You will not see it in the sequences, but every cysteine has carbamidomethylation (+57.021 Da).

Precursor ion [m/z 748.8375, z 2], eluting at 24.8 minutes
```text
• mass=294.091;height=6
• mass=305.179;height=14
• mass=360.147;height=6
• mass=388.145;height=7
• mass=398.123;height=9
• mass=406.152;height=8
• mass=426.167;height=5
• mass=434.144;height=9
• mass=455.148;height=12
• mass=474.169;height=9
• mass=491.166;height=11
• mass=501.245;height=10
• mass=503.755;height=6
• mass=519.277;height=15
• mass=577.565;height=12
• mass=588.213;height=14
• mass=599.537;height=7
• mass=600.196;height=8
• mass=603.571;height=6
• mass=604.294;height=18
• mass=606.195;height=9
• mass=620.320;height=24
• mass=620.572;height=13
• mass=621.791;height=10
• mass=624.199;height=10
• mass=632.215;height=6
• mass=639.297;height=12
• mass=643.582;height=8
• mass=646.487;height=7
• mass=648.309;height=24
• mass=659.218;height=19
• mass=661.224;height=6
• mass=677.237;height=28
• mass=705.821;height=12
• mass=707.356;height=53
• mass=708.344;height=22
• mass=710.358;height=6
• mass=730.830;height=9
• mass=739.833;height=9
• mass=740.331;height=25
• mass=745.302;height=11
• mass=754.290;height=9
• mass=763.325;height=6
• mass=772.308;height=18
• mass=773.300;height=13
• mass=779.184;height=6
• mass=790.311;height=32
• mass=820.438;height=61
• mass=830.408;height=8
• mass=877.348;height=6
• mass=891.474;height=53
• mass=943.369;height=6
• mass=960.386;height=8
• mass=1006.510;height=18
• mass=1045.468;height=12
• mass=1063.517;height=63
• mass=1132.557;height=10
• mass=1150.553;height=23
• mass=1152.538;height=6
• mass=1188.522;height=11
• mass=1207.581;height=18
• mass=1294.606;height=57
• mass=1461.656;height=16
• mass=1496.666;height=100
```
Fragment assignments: {"y3": 305.179, "y5": 519.277, "y6": 620.320, "y7": 707.356, "y8": 820.438, "y9": 891.474, "y10": 1006.510, "y10^2": 503.755, "y11": 1063.517, "y12": 1150.553, "y13": 1207.581, "y13^2": 604.294, "y14": 1294.606, "b5": 434.144, "b6": 491.166, "b7": 606.195, "b8": 677.237, "b9": 790.311, "b10": 877.348, "y12-H2O": 1132.557, "y14-NH3^2": 639.297, "b8-H2O": 659.218, "b9-H2O": 772.308, "b11-H2O": 960.386, "a5": 406.152, "prec-H2O^2": 739.833, "prec-NH3^2": 740.331, "prec": 1496.666}
Peptide candidates: {"SDSGSGDALSTDVASK": "confident"}
Molecular formula: C58H97N17O29
Calculated mass: 1495.6638 Da
Mass error: -2.2 ppm
Intensity explained: 67%
Bond coverage: 11 of 15
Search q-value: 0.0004
Measured neutral mass: 1495.660 Da
Stretches of unproven order: S1-D2, D12-V13, A14-K16

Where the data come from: Cleavage enzyme: trypsin. The spectra were recorded on timsTOF Pro.